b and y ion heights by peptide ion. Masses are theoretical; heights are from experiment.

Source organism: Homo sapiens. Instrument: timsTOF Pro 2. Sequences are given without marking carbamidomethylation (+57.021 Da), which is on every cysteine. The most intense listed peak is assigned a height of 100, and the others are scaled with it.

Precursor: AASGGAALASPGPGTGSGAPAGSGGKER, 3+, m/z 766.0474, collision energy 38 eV
(415.194 100)[b6] (813.895 92)[y19++] (905.956 80)[y21++] (633.331 74)[y6] (693.342 70)[y16++] (849.414 69)[y20++] (465.244 63)[y10++] (770.379 62)[y18++]
(486.231 47)[b7] (1073.533 45)[y12] (986.501 42)[y11] (429.725 40)[y9++] (230.114 39)[b3] (644.816 35)[y15++] (304.162 30)[y2] (1438.692 29)[b19]
(858.443 28)[y9] (381.199 28)[y8++] (1385.677 26)[y16] (599.315 24)[b8] (721.853 24)[y17++] (757.384 24)[b10] (761.390 21)[y8] (690.353 18)[y7]
(670.352 18)[b9] (929.480 16)[y10] (941.474 15)[y22++] (1077.530 11)[y26++] (546.299 9)[y5] (344.156 8)[b5] (976.993 8)[y23++]

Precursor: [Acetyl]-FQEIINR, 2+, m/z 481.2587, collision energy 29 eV
(318.145 100)[b2] (402.246 79)[y3] (644.373 64)[y5] (515.330 48)[y4] (560.271 9)[b4]

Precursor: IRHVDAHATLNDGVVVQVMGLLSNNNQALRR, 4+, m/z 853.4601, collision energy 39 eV
(900.480 100)[b8] (450.744 97)[b8++] (849.458 92)[b16++] (857.462 88)[y15++] (700.855 83)[b13++] (829.443 72)[b7] (678.379 70)[y12++] (621.347 63)[b5]
(1291.695 62)[y24++] (501.267 60)[b9++] (692.384 60)[b6] (793.433 58)[y14++] (415.225 56)[b7++] (557.809 53)[b10++] (750.389 48)[b14++] (1149.111 48)[y21++]
(493.268 45)[y8++] (1205.653 35)[y22++] (672.344 34)[b12++] (614.831 32)[b11++] (1034.576 32)[y19++] (956.531 31)[y17++] (799.924 30)[b15++] (593.326 25)[y10++]
(906.997 22)[y16++] (1113.594 19)[b21++] (1256.177 19)[y23++] (743.899 13)[y13++] (1092.089 12)[y20++] (407.251 9)[b3] (536.784 9)[y9++] (963.021 9)[b18++]

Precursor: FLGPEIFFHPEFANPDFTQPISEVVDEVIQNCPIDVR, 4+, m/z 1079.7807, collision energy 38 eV
(599.351 100)[y5] (502.298 71)[y4] (1054.002 55)[b18++] (1001.483 48)[y8] (501.245 46)[y8++] (557.787 44)[y9++] (274.187 41)[y2] (1003.478 39)[b17++]
(1114.567 38)[y9] (766.882 37)[b13++] (1658.316 34)[b29++] (1118.031 32)[b19++] (1380.671 30)[b24++] (823.904 26)[b14++] (1430.205 22)[b25++] (1552.240 22)[b27++]
(759.382 20)[y6] (729.356 20)[y12++] (1601.774 18)[b28++] (1487.719 11)[b26++] (389.214 11)[y3] (1532.757 9)[b13] (873.425 8)[y7] (1213.636 8)[y10]
(1223.099 8)[b21++]

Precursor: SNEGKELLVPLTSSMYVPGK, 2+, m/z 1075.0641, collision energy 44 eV
(301.187 100)[y3] (969.471 76)[y9] (645.284 57)[b6] (1179.608 55)[y11] (871.452 47)[b8] (970.520 43)[b9] (1504.844 35)[y14] (868.423 29)[y8]
(758.368 23)[b7] (1391.760 23)[y13] (400.255 11)[y4] (1633.887 11)[y15] (563.319 10)[y5] (1278.676 10)[y12]

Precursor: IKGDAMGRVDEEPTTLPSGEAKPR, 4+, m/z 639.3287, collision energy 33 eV
(400.267 100)[y3] (586.790 78)[b11++] (651.311 78)[b12++] (372.704 63)[y7++] (421.230 48)[y8++] (272.172 46)[y2] (744.400 42)[y7] (657.368 40)[y6]
(928.503 36)[b9] (1253.685 23)[y12] (1301.615 12)[b12] (841.453 11)[y8]

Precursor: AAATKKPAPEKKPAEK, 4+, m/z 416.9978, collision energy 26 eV
(444.245 100)[y4] (499.287 40)[y9++] (463.769 29)[y8++] (700.435 23)[y6] (572.340 21)[y5] (276.155 17)[y2] (547.814 14)[y10++] (611.861 14)[y11++]
(926.531 13)[y8] (829.478 13)[y7] (347.193 11)[y3] (695.414 10)[b14++] (443.261 9)[b5] (668.409 6)[b7] (214.119 6)[b3] (415.243 5)[y7++]
(997.568 3)[y9] (675.909 2)[y12++] (726.433 2)[y13++] (1094.620 2)[y10]

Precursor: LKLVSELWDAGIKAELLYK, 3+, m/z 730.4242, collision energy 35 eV
(760.430 100)[y13++] (974.543 63)[y17++] (864.519 61)[y7] (310.176 53)[y2] (703.888 47)[y12++] (553.334 40)[y10++] (610.848 33)[y11++] (918.001 26)[y16++]
(1220.688 15)[y11] (355.270 11)[b3]

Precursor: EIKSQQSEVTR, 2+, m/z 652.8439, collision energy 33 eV
(930.453 100)[b8] (847.427 88)[y7] (934.459 88)[y8] (1062.554 84)[y9] (591.310 56)[y5] (719.368 44)[y6]

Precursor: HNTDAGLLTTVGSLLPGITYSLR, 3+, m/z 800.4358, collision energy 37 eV
(355.167 100)[b7++] (906.504 84)[y8] (411.709 64)[b8++] (590.801 61)[b12++] (634.318 48)[b13++] (1024.506 43)[b10] (453.756 41)[y8++] (752.430 41)[y6]
(639.346 40)[y5] (512.757 38)[b10++] (709.326 38)[b7] (462.233 37)[b9++] (538.298 34)[y4] (923.458 30)[b9] (1123.574 28)[b11] (1132.672 26)[y10]
(1180.596 23)[b12] (510.298 21)[y9++] (288.203 18)[y2] (596.242 18)[b6] (1276.726 18)[y12] (1380.712 18)[b14] (1019.588 17)[y9] (809.452 14)[y7]
(1219.704 14)[y11] (562.291 8)[b11++] (822.410 7)[b8] (1131.621 7)[y22++]

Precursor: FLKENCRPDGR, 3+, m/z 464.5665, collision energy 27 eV
(566.270 100)[y9++] (622.812 45)[y10++] (502.222 40)[y8++] (437.701 21)[y7++] (518.297 19)[b4] (300.664 16)[y5++] (232.140 8)[y2] (444.220 7)[y4]

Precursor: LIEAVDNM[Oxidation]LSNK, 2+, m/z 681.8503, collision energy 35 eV
(356.218 100)[b3] (1136.525 70)[y10] (722.350 50)[y6] (427.255 45)[b4] (902.429 40)[b8] (461.272 37)[y4] (837.377 27)[y7] (348.188 25)[y3]
(936.445 11)[y8] (1007.483 11)[y9] (608.307 9)[y5]